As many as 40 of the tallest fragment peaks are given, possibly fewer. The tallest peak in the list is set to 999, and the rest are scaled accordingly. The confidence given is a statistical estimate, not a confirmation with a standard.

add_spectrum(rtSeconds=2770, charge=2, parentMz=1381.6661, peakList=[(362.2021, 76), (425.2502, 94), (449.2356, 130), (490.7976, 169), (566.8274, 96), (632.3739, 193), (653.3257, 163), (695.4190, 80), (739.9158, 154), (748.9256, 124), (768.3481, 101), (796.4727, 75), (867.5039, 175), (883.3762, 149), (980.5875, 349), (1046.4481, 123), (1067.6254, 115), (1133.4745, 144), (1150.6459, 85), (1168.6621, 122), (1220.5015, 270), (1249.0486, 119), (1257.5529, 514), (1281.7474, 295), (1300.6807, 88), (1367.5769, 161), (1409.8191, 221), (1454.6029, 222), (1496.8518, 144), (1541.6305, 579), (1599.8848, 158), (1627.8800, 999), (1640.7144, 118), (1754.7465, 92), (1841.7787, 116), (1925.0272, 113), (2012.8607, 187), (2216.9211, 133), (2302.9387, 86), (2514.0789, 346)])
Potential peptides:
1. ELAASGNGFTSDSLFGDVFSVTSTQPK [weak, 60%]
Precursor neutral mass: 2761.318 Da
Peaks accounted for: 1133.4745 -> b12-NH3, 1220.5015 -> b13-NH3

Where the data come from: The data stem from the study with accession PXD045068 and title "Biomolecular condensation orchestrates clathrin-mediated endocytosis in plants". Sample: Arabidopsis thaliana. PSB-D Arabidopsis cell suspension cultures expressing AtEH1-linker-TurboID; biotinylated proteins streptavidin-enriched and digested; LC-MS/MS on Q Exactive; Mascot search; enrichment scored against unrelated-bait TurboID datasets. Recorded for this sample: strain: PSB-D; material: cell suspension culture. Peptides were generated by digestion with trypsin. Spectra were acquired on Q Exactive.